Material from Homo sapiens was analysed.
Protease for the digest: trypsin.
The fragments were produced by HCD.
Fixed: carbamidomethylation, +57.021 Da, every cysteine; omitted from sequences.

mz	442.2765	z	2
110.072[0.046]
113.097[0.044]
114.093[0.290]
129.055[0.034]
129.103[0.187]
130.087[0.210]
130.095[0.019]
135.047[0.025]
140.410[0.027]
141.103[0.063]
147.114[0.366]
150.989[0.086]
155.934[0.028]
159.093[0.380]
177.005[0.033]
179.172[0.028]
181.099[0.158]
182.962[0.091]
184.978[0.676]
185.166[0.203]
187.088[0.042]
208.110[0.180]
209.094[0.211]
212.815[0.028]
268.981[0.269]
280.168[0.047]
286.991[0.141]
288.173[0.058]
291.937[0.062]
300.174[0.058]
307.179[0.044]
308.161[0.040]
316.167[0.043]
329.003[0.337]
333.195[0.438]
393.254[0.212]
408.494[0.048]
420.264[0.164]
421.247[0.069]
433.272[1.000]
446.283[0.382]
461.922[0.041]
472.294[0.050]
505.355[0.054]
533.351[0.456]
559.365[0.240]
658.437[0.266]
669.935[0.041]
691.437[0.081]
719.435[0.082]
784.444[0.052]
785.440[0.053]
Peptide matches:
1. QPVILWK (99%)
Modified residues: none; Calculated mass: 882.5327 Da; Mass error: +6.5 ppm; Backbone bonds with an ion: 5 of 6; From protein: General transcription factor 3C polypeptide 4 (GTF3C4, Q9UKN8); Position in protein: 358-364; Measured neutral mass: 882.538 Da; Order not fixed by the main ion series: Q1-P2
Peak annotations:
110.072[0.046] [none]
113.097[0.044] [none]
114.093[0.290] [none]
129.055[0.034] [none]
129.103[0.187] [y1-H2O]
130.087[0.210] [y1-NH3]
130.095[0.019] [none]
135.047[0.025] [none]
140.410[0.027] [none]
141.103[0.063] [none]
147.114[0.366] [y1]
150.989[0.086] [none]
155.934[0.028] [none]
159.093[0.380] [immonium W]
177.005[0.033] [none]
179.172[0.028] [none]
181.099[0.158] [none]
182.962[0.091] [none]
184.978[0.676] [none]
185.166[0.203] [none]
187.088[0.042] [none]
208.110[0.180] [b2-H2O]
209.094[0.211] [b2-NH3]
212.815[0.028] [none]
268.981[0.269] [none]
280.168[0.047] [none]
286.991[0.141] [none]
288.173[0.058] [none]
291.937[0.062] [none]
300.174[0.058] [internal LW]
307.179[0.044] [b3-H2O]
308.161[0.040] [b3-NH3]
316.167[0.043] [y2-NH3]
329.003[0.337] [none]
333.195[0.438] [y2]
393.254[0.212] [none]
408.494[0.048] [none]
420.264[0.164] [b4-H2O]
421.247[0.069] [b4-NH3]
433.272[1.000] [p-H2O 2+]
446.283[0.382] [y3]
461.922[0.041] [none]
472.294[0.050] [none]
505.355[0.054] [none]
533.351[0.456] [b5-H2O]
559.365[0.240] [y4]
658.437[0.266] [y5]
669.935[0.041] [none]
691.437[0.081] [none]
719.435[0.082] [b6-H2O]
784.444[0.052] [none]
785.440[0.053] [none]